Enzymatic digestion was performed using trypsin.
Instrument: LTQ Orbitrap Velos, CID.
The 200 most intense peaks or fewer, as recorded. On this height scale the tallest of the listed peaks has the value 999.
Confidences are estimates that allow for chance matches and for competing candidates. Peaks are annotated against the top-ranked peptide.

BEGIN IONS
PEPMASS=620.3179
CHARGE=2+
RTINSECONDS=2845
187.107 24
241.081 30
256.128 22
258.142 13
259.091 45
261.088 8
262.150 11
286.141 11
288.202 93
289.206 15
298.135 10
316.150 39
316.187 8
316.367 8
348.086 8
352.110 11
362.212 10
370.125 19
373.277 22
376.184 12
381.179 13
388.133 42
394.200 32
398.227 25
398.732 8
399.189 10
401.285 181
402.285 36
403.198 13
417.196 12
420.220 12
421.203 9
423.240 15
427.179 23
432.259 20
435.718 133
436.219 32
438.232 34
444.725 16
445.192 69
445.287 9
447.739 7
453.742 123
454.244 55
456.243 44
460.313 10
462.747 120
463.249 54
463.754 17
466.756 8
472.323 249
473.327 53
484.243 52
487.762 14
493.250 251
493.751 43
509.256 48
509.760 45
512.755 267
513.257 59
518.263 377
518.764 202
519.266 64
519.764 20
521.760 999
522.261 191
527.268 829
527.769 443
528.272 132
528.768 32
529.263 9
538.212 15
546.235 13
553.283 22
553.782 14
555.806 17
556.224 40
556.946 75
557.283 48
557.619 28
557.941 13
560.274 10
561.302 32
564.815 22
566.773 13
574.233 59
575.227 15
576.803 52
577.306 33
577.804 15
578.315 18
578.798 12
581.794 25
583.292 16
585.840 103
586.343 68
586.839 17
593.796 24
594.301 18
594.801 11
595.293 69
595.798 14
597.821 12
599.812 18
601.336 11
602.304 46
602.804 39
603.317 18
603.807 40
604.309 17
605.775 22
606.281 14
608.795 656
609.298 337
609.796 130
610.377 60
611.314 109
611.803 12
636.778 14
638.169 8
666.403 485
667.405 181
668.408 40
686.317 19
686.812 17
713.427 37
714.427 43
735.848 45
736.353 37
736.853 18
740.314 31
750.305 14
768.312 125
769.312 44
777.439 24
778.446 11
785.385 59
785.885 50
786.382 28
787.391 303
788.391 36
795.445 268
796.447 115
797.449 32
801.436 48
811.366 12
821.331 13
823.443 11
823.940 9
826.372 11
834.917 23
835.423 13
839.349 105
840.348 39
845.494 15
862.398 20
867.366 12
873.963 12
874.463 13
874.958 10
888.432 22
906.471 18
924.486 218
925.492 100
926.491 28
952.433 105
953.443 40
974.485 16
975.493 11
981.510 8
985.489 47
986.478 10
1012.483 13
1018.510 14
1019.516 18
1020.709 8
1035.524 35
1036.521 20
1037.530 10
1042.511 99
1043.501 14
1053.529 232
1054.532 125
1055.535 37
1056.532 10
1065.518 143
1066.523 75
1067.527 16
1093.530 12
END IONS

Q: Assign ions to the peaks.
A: y2 +LR at 288.20; y3 +L at 401.29; y4 +A at 472.32; y6 +GH at 666.40; y7 +E at 795.45; y7^2+ at 398.23; y8 +E at 924.49; y8^2+ at 462.75; y9 +Q[Deamidated] at 1053.53; y9^2+ at 527.27; y10^2+ +V at 576.80; b2 +SV at 187.11; b3 +Q[Deamidated] at 316.15; b4 +E at 445.19; b5 +E at 574.23; b7 +GH at 768.31; b8 +A at 839.35; b9 +L at 952.43; b10 +L at 1065.52; y7-H2O at 777.44; y8-H2O at 906.47; y8-H2O^2+ at 453.74; y9-H2O at 1035.52; y9-H2O^2+ at 518.26; b4-H2O at 427.18; b5-H2O at 556.22; b7-H2O at 750.31; a4 at 417.20; a5 at 546.24; a7 at 740.31; a10 at 1037.53; parent-H2O^2+ at 611.31; parent-NH3^2+ at 611.80; int. Q[Deamidated]E-H2O at 241.08; int. Q[Deamidated]E at 259.09; int. Q[Deamidated]EE-H2O at 370.13; int. Q[Deamidated]EE at 388.13; y2 iso1 at 289.21; y7^2+ iso1 at 398.73; y3 iso1 at 402.29; y8-H2O^2+ iso1 at 454.24; y8^2+ iso1 at 463.25; y8^2+ iso2 at 463.75; y4 iso1 at 473.33; y9-H2O^2+ iso1 at 518.76; y9-H2O^2+ iso2 at 519.27; y9-H2O^2+ iso3 at 519.76; y9^2+ iso1 at 527.77; y9^2+ iso2 at 528.27; y9^2+ iso3 at 528.77; y10^2+ iso1 at 577.31; y10^2+ iso2 at 577.80; y6 iso1 at 667.41; y6 iso2 at 668.41; b7 iso1 at 769.31; y7-H2O iso1 at 778.45; y7 iso1 at 796.45; y7 iso2 at 797.45; b8 iso1 at 840.35; y8 iso1 at 925.49; y8 iso2 at 926.49; b9 iso1 at 953.44; y9-H2O iso1 at 1036.52; y9 iso1 at 1054.53; y9 iso2 at 1055.54; y9 iso3 at 1056.53; b10 iso1 at 1066.52; b10 iso2 at 1067.53

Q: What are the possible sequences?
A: SVQ[Deamidated]EEGHALLR
Confidence in the match: 99%
Alternatives: none

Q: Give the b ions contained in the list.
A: b2, b3, b4, b5, b7, b8, b9 and b10.

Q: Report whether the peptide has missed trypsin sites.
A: No.

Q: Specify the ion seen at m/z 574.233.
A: Peak at m/z 574.233, assigned b5: the first 5 residues (SVQEE), charge 1+.

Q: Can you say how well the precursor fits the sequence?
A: The error is -3.4 ppm relative to the theoretical m/z of 620.3200.